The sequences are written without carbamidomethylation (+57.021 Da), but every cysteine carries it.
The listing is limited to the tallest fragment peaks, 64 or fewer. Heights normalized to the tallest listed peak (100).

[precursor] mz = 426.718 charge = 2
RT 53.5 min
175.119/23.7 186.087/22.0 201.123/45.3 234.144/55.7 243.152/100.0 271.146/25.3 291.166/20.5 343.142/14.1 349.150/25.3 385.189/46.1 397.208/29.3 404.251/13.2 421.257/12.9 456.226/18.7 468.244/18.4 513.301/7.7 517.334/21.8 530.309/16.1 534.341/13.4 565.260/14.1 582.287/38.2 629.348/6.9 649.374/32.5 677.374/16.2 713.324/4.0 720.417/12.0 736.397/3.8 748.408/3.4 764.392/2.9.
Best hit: (+26.02)-LMNAYSK
Estimated confidence: good
PTMs: an acetaldehyde adduct on the N-terminus
Bonds covered: 5 of 6
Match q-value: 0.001
Neutral mass: 851.421 Da
Stretches of unproven order: S6-K7
Peak annotations:
234.144 → y_2 +SK
397.208 → y_3 +Y
468.244 → y_4 +A
582.287 → y_5 +N
713.324 → y_6 +M
271.146 → b_2 +(+26.02)-LM
385.189 → b_3 +N
456.226 → b_4 +A
565.260 → y_5-NH3
243.152 → a_2
186.087 → int NA
349.150 → int NAY

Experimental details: The sample was obtained from Salmo salar. Proteolysis was carried out with trypsin. What were the spectra measured on? Q Exactive.